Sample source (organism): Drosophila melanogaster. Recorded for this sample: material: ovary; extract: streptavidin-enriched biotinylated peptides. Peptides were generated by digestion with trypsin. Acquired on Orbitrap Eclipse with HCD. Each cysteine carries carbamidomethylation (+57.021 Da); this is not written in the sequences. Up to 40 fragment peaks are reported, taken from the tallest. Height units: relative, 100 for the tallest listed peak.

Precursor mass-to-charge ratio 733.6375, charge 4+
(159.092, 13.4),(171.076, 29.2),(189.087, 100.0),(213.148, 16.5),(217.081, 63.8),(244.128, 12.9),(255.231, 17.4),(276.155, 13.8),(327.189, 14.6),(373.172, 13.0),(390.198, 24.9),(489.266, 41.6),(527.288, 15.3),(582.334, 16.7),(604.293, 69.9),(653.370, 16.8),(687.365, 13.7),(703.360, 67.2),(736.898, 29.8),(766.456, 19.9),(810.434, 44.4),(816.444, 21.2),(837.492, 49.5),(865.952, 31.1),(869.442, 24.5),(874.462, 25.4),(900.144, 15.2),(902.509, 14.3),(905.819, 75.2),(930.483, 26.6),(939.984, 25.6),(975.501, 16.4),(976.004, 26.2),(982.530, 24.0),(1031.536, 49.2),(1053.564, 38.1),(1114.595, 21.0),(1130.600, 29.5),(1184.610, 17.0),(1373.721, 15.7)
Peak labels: {"189.087": "a2", "905.819": "y24 3+", "604.293": "y5", "703.360": "y6", "217.081": "b2", "1031.536": "y9", "810.434": "y14 2+", "489.266": "y4", "1053.564": "b10", "865.952": "y15-NH3 2+", "736.898": "y13 2+", "1130.600": "y10", "930.483": "y8", "976.004": "y17 2+ M+1", "939.984": "y16 2+", "874.462": "y15 2+", "390.198": "y3", "869.442": "b8", "982.530": "b9", "816.444": "y7", "1184.610": "b11", "653.370": "internal PSRLQA", "582.334": "internal PSRLQ", "975.501": "y17 2+", "1373.721": "y12", "527.288": "b10 2+", "276.155": "y2", "687.365": "y12 2+", "373.172": "y3-NH3", "244.128": "internal DK"}
Assignment: SEPSRLQALAMQFVDKVTNLVDVNEK
Estimated confidence: 0.99
Runners-up: -
Modified residues: none; Chemical formula: C127H211N35O42S; Theoretical neutral mass: 2930.5172 Da; Bonds covered: 17 of 25; Protein: Eukaryotic translation initiation factor 3 subunit C (eIF3c, A1ZAX1); Protein's organism: Drosophila melanogaster